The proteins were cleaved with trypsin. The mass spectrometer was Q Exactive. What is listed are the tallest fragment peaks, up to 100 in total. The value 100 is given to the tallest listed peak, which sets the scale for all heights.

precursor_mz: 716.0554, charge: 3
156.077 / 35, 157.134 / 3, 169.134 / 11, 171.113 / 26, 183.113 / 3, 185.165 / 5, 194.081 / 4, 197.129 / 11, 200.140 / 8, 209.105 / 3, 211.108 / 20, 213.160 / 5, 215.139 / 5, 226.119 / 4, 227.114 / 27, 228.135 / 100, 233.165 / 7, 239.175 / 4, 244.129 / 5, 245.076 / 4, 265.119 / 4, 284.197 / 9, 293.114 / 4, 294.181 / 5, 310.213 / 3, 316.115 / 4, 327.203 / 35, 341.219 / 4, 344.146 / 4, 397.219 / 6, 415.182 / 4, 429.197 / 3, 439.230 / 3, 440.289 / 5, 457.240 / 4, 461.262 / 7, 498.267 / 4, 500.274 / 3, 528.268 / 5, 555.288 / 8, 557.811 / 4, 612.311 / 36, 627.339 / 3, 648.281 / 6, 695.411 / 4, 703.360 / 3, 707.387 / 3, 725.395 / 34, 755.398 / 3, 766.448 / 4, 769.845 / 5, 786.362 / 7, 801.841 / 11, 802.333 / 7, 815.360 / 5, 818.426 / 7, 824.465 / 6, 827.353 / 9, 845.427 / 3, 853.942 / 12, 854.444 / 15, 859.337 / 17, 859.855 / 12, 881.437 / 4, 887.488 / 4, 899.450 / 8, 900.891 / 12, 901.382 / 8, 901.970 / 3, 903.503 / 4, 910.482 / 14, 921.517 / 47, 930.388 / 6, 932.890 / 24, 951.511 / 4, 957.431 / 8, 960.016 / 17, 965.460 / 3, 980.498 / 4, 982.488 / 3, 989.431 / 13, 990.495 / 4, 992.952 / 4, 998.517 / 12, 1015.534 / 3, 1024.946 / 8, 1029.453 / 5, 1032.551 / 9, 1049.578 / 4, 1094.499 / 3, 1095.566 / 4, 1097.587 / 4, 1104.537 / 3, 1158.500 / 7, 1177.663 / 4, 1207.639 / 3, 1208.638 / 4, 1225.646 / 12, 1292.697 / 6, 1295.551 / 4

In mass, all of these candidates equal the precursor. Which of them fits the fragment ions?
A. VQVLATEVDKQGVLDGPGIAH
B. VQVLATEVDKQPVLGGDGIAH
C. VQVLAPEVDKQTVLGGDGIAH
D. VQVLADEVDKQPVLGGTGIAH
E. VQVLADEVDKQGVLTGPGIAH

D
Matched fragment ions of the b and y series: 11 for A, 11 for B, 12 for C, 23 for D and 19 for E.

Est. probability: 99%
Ions assigned:
156.077  y1
227.114  y2
397.219  y4
498.267  y5
555.288  y6
612.311  y7
725.395  y8
824.465  y9
921.517  y10
461.262  y10^2
1049.578  y11
1177.663  y12
1292.697  y13
818.426  y16^2
853.942  y17^2
910.482  y18^2
960.016  y19^2
228.135  b2
327.203  b3
440.289  b4
755.398  b7
1097.587  b10
1225.646  b11
209.105  y2-H2O
707.387  y8-H2O
903.503  y10-H2O
1032.551  y11-NH3
845.427  y17-NH3^2
901.970  y18-NH3^2
1015.534  y20-NH3^2
211.108  b2-NH3
1207.639  b11-H2O
200.140  a2
169.134  internal PV-CO
171.113  internal LG
185.165  internal VL-CO
197.129  internal PV
213.160  internal VL
226.119  internal QP
244.129  internal DK
245.076  internal DE
284.197  internal VLA
310.213  internal PVL
316.115  internal ADE
341.219  internal QVL
344.146  internal DEV
415.182  internal ADEV
429.197  internal LADE
854.444  y17^2 M+1
1208.638  b11-H2O M+1